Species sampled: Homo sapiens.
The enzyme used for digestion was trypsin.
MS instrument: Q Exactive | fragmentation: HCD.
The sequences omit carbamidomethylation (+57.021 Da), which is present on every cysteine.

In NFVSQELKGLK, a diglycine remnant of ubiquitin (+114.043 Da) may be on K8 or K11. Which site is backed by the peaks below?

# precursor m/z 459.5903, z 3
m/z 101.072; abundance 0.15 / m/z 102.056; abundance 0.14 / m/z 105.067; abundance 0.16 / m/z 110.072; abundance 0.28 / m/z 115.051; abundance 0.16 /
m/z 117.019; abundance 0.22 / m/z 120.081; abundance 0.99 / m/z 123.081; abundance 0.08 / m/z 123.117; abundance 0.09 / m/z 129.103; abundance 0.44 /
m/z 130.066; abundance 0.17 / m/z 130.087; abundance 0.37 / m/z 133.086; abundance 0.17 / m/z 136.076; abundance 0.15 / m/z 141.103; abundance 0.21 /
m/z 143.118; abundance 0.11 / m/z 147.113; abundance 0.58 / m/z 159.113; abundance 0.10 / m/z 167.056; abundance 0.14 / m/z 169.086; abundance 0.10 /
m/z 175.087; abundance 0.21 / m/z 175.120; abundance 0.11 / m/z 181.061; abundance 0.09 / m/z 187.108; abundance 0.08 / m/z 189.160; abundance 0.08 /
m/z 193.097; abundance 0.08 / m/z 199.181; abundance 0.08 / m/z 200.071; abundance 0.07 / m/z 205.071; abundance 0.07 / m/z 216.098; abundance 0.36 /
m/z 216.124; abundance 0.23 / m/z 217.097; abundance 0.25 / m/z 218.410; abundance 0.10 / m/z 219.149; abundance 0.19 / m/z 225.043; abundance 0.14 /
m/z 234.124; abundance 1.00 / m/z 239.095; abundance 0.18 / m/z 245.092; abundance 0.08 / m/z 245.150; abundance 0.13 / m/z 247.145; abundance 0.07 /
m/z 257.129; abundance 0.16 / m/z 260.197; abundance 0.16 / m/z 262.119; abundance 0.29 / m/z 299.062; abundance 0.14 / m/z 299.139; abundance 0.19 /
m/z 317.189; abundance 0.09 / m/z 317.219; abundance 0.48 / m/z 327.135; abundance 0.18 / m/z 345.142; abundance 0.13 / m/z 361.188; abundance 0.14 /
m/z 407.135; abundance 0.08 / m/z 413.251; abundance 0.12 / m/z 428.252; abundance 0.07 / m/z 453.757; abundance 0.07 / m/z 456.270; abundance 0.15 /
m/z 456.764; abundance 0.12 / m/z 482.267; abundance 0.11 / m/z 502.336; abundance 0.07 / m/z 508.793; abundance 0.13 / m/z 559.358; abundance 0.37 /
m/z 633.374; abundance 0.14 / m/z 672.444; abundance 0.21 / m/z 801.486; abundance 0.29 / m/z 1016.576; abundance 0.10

What is seen for y1 at 147.113, y2 at 260.197 and y3 at 317.219 fits K8 and does not fit K11. K8 carries the modification: NFVSQELK[GG]GLK.

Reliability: confident
Explained peaks:
a2 234.12
F immonium 120.08
y1 147.11
y3 317.22
y1-H2O 129.10
y4 559.36
y1-NH3 130.09
int SQ 216.10
y6 801.49
b2 262.12
y5 672.44
int FV-CO 219.15
y2 260.20
y7-H2O 2+ 456.27
Q immonium 101.07
E immonium 102.06
b3 361.19
int SQE 345.14
y8 2+ 508.79
int LK[GG]G 413.25
y7-NH3 2+ 456.76
y8 1016.58
y3 2+ 159.11
b2-NH3 245.09
int VS 187.11
int FV 247.15